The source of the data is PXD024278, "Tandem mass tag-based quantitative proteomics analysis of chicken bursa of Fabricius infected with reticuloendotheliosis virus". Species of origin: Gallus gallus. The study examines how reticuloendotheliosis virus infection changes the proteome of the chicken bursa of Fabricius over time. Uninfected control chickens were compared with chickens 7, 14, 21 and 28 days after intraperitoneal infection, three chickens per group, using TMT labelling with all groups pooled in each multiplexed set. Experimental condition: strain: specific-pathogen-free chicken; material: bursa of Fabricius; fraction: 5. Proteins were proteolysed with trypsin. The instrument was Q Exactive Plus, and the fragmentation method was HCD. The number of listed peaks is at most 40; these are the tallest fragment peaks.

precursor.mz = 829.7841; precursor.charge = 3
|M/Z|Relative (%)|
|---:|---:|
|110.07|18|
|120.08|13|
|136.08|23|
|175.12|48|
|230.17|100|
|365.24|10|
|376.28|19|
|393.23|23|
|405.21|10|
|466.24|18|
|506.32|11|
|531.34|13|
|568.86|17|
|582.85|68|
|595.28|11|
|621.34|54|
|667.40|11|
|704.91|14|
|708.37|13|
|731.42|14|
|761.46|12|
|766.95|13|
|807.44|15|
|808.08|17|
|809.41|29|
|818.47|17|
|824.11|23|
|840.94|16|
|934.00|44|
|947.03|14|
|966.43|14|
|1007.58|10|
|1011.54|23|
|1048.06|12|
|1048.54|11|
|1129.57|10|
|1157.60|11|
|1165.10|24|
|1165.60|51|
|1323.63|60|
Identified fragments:
imm F	120.08
imm Y	136.08
y1	175.12
intact tag	230.17
a1	365.24
b1	393.23
y3	466.24
b2	506.32
b6++	582.85
y4	595.28
b3	621.34
b8++	704.91
b4	708.37
b9++	761.46
b5	807.44
b10++	818.47
precursor-NH3+++	824.11
y11++	840.94
y13++	934.00
b12++	947.03
y7	966.43
b13++	1011.54
y15++	1048.06
y10	1323.63
Putative peptide: [TMT6plex]-YLDSVK[TMT6plex]PFLNQEEYQR [99%]
Modified residues: a TMT 6/10/11-plex tag on the N-terminus and a TMT 6/10/11-plex tag on K6; Cleavages seen: 12 of 15; Source protein: Peroxisomal carnitine O-octanoyltransferase (CROT, A0A8V0XIT5); Species: Gallus gallus; Precursor neutral mass: 2486.330 Da; Residues the ladder does not order: P7-F8, Q11-E12, Y14-Q15